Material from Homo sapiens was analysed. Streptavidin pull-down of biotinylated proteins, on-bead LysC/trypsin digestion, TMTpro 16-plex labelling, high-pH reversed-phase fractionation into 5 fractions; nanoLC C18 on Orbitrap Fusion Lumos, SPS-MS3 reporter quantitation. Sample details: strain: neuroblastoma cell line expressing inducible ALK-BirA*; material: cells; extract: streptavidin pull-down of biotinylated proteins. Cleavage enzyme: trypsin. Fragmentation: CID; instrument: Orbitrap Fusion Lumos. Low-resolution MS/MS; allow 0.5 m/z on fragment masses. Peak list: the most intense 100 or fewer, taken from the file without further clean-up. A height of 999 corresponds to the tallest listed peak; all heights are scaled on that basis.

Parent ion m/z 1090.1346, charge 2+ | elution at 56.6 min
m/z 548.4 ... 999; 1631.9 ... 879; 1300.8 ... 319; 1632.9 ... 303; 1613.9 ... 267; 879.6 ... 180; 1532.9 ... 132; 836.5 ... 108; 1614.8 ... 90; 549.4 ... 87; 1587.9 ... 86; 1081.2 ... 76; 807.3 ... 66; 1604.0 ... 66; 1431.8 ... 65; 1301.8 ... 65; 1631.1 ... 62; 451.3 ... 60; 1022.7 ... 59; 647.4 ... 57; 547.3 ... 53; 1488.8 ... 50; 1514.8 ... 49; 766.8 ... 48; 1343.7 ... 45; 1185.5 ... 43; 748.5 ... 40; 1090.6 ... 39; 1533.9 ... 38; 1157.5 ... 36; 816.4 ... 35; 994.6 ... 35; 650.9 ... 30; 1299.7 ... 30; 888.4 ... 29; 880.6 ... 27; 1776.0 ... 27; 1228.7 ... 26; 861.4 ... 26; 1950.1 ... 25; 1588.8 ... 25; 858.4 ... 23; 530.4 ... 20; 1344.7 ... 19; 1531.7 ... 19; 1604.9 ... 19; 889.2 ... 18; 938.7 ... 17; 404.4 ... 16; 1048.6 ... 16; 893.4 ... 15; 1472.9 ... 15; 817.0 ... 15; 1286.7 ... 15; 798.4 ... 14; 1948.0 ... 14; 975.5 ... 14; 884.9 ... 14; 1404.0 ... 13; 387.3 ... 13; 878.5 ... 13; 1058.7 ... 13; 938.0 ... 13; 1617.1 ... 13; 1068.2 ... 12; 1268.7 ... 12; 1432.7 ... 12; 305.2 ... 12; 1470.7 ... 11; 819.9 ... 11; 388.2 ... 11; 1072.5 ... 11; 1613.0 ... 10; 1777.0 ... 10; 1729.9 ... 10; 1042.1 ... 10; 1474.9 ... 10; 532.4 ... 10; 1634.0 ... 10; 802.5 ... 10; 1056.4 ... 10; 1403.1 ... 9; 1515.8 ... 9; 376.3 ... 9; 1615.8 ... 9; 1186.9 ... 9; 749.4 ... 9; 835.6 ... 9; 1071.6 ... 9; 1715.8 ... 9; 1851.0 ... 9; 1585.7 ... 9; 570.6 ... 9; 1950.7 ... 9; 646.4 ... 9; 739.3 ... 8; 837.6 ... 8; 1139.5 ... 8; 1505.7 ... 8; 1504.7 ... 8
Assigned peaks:
y1: 451.3
y2: 548.4
y2 13C: 549.4
y3: 647.4
b6++: 650.9
y4: 748.5
y4 13C: 749.4
b2: 836.5
b2 13C: 837.6
y5: 879.6
y5 13C: 880.6
y10++: 888.4
b4: 1022.7
precursor-H2O++: 1081.2
y7: 1157.5
b6: 1300.8
b6 13C: 1301.8
y9: 1343.7
y9 13C: 1344.7
b7: 1431.8
b7 13C: 1432.7
b8-H2O: 1514.8
b8: 1532.9
b8 13C: 1533.9
a9: 1604.0
b9-H2O: 1613.9
b9-H2O 13C: 1614.8
b9: 1631.9
b9 13C: 1632.9
y10: 1776.0
y10 13C: 1777.0
Best match: [TMTpro]-VK[TMTpro]GEYDMTVPK[TMTpro] (prob. 0.99)
Modifications: a TMTpro tag on the N-terminus, a TMTpro tag on K2 and a TMTpro tag on K11; Calculated mass: 2178.2540 Da; Error: +0.3 ppm; Bonds covered: 8 of 10; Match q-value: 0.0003; Source protein: Neuroblast differentiation-associated protein AHNAK (AHNAK, Q09666); Protein positions: 960-970; Taxon: Homo sapiens; Neutral mass: 2178.255 Da; Order taken from the database: G3-E4, Y5-D6